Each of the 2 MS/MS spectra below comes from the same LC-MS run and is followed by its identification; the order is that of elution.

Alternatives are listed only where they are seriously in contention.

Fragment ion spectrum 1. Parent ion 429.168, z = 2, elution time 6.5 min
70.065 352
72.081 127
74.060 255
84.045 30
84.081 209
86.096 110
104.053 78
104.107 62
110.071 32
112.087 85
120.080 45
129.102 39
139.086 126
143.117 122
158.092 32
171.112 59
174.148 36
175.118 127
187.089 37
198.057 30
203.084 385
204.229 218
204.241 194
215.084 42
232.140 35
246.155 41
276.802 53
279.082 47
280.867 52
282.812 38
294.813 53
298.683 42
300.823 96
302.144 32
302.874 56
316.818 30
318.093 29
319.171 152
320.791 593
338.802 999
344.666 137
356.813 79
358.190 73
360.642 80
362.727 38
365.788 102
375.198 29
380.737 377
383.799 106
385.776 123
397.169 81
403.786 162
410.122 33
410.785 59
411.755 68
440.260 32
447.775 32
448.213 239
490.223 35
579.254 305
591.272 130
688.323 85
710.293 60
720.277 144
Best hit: M(ox)MMQ(deam)SGR
Est. probability: 90%
Chemical formula: C31H56N10O12S3; Matched intensity: 17%; Order not fixed by the main ion series: none
Peak assignments: {"175.118": "y1", "232.140": "y2", "319.171": "y3", "448.213": "y4", "579.254": "y5", "710.293": "y6", "279.082": "b2", "410.122": "b3", "158.092": "y1-17", "302.144": "y3-17", "215.084": "b2-64", "397.169": "precursor-64^2", "104.053": "immonium M", "112.087": "immonium R-17"}

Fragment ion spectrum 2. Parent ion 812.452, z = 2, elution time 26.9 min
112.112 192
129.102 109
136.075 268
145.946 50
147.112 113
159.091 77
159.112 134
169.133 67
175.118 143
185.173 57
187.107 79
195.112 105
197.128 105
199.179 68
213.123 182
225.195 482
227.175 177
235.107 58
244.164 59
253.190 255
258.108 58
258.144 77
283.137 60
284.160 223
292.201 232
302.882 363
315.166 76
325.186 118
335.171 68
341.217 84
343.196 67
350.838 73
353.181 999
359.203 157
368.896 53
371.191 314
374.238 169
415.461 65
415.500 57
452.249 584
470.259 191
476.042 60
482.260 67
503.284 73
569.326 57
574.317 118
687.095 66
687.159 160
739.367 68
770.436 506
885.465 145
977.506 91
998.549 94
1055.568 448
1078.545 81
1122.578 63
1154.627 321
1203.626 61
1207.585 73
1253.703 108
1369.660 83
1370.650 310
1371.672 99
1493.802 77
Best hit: (ac)-LGASVVGIDPVAENIK
Est. probability: 85%
Chemical formula: C72H122N18O24; Matched intensity: 54%; Protein: Ubiquinone biosynthesis O-methyltransferase, mitochondrial (Coq3, Q8BMS4); Residues: 168-183; Order not fixed by the main ion series: L1-G2, P10-V11, N14-I15
Peak assignments: {"147.112": "y1", "374.238": "y3", "503.284": "y4", "574.317": "y5", "770.436": "y7", "885.465": "y8", "998.549": "y9", "1055.568": "y10", "1154.627": "y11", "1253.703": "y12", "213.123": "b2", "284.160": "b3", "371.191": "b4", "470.259": "b5", "569.326": "b6", "129.102": "y1-18", "195.112": "b2-18", "353.181": "b4-18", "452.249": "b5-18", "343.196": "a4", "159.112": "int SV-28", "169.133": "int PV-28", "187.107": "int SV", "197.128": "int PV", "258.144": "int ASV", "315.166": "int GASV"}

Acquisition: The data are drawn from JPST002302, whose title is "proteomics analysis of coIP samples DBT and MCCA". The biological material was derived from Mus musculus. Sample details: treatment: anti-DBT antibody pull-down. The proteins had been digested by trypsin. Tandem mass spectra were obtained on Q Exactive by means of HCD fragmentation.